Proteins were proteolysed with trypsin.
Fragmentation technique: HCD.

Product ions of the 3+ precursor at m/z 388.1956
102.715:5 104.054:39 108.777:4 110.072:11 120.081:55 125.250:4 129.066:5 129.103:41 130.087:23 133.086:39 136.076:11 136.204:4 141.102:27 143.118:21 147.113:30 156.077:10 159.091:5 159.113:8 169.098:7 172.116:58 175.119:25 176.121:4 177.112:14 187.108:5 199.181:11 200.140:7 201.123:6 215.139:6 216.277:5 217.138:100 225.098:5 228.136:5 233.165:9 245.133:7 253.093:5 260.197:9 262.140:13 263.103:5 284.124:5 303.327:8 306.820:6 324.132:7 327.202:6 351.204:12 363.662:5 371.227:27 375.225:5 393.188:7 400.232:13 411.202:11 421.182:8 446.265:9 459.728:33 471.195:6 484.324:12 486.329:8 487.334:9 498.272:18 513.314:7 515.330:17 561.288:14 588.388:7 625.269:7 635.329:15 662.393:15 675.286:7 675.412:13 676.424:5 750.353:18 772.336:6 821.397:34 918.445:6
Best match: MLPADHFGFK
Chance of being right: 99%
Calculated monoisotopic mass: 1161.5641 Da | Precursor error: +0.7 ppm | Explained intensity: 46% | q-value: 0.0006 | Precursor neutral mass: 1161.565 Da | Residues the ladder does not order: M1-L2, G8-F9
Identified fragments:
  104.05 immonium M
  110.07 immonium H
  120.08 immonium F
  129.10 y1-18
  130.09 y1-17
  147.11 y1
  217.14 a2
  245.13 b2
  284.12 int PAD
  306.82 y8^3
  324.13 int ADH
  351.20 y3
  411.20 y7^2
  421.18 int PADH
  459.73 y8^2
  498.27 y4
  635.33 y5
  750.35 y6
  821.40 y7
  918.45 y8